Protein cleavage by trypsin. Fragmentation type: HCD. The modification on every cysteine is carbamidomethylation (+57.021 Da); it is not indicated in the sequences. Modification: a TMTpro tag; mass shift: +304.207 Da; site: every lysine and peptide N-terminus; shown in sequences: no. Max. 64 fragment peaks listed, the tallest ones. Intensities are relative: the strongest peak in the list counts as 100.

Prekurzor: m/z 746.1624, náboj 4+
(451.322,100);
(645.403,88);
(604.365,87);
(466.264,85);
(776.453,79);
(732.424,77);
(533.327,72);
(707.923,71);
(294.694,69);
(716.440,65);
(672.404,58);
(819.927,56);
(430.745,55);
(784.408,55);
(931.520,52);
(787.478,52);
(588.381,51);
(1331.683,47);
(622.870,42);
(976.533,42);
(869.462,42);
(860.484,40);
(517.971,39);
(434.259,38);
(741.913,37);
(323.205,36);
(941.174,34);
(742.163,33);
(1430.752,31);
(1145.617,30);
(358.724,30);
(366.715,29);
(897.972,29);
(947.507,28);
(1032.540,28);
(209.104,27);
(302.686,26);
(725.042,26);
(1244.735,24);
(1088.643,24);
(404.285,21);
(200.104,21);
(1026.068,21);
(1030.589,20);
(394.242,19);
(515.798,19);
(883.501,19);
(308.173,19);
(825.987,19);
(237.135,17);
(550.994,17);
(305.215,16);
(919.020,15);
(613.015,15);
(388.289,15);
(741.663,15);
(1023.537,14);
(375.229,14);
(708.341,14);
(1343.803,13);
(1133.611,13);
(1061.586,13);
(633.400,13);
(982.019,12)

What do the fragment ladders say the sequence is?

Precursor neutral mass is 2980.620 Da (m/z 746.1624, charge state 4+).

The y-ion series, read from the C-terminus, with a start of 19.018 (water plus a proton):
y1 451.322: +432.304 = K(+304.21)
y2 588.381: +137.059 = H
y3 645.403: +57.022 = G
y4 716.440: +71.037 = A
y5 787.478: +71.038 = A
y? 1088.643: +301.165 = a gap of unknown composition
y? 1244.735: +156.092 = a gap that fits R, or G + V (order open)
y? 1343.803: +99.068 = V
What remains between the final y ion and the whole peptide (MH+)? 1637.82 = a gap of unknown composition

b ions read from the N-terminal end; the starting point is a proton (1.007):
b1 434.259: +433.252 = E with the terminal +304.21
b2 533.327: +99.068 = V
b3 604.365: +71.038 = A
b4 732.424: +128.059 = Q
b5 860.484: +128.060 = Q
b6 931.520: +71.036 = A
b7 1030.589: +99.069 = V
b8 1145.617: +115.028 = D
b? 1331.683: +186.066 = a gap that fits W, or A + D, or E + G (order open)
b? 1430.752: +99.069 = V

b 1430.752 plus y 1343.803 differs from the neutral mass plus two protons by 208.08 = a gap that fits A + H (order open)

From these steps alone: EVAQQAVD{186.066}V{208.08}V{156.092}{301.165}AAGHK.

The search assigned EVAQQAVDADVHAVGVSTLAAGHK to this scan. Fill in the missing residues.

AD accounts for the 186.066 gap (calc. 186.064).
HA accounts for the 208.08 gap (calc. 208.096).
GV accounts for the 156.092 gap (calc. 156.090).
STL accounts for the 301.165 gap (calc. 301.164).
Total: 2980.623 Da calculated, 2980.620 Da from the precursor.

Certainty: very high
Assignments:
| m/z | ion |
|---|---|
| 200.104 | internal-AQ |
| 209.104 | internal-HA |
| 237.135 | internal-VH |
| 294.694 | y2 2+ |
| 305.215 | intact tag |
| 308.173 | internal-VHA |
| 323.205 | y3 2+ |
| 358.724 | y4 2+ |
| 394.242 | y5 2+ |
| 434.259 | b1 |
| 451.322 | y1 |
| 517.971 | y13 3+ |
| 533.327 | b2 |
| 550.994 | y14 3+ |
| 588.381 | y2 |
| 604.365 | b3 |
| 613.015 | y16 3+ |
| 622.870 | y10 2+ |
| 645.403 | y3 |
| 672.404 | y11 2+ |
| 707.923 | y12 2+ |
| 716.440 | y4 |
| 732.424 | b4 |
| 741.663 | precursor-H2O 4+ |
| 741.913 | precursor-NH3 4+ |
| 742.163 | precursor-NH3 4+ isotope |
| 776.453 | y13 2+ |
| 784.408 | b12 2+ |
| 787.478 | y5 |
| 819.927 | b13 2+ |
| 825.987 | y14 2+ |
| 860.484 | b5 |
| 869.462 | b14 2+ |
| 883.501 | y15 2+ |
| 897.972 | b15 2+ |
| 919.020 | y16 2+ |
| 931.520 | b6 |
| 947.507 | b16 2+ |
| 976.533 | y17 2+ |
| 982.019 | b17-H2O 2+ |
| 1026.068 | y18 2+ |
| 1030.589 | b7 |
| 1032.540 | b18-H2O 2+ |
| 1061.586 | y19 2+ |
| 1088.643 | y8 |
| 1133.611 | b20 2+ |
| 1145.617 | b8 |
| 1244.735 | y10 |
| 1331.683 | b10 |
| 1343.803 | y11 |
| 1430.752 | b11 |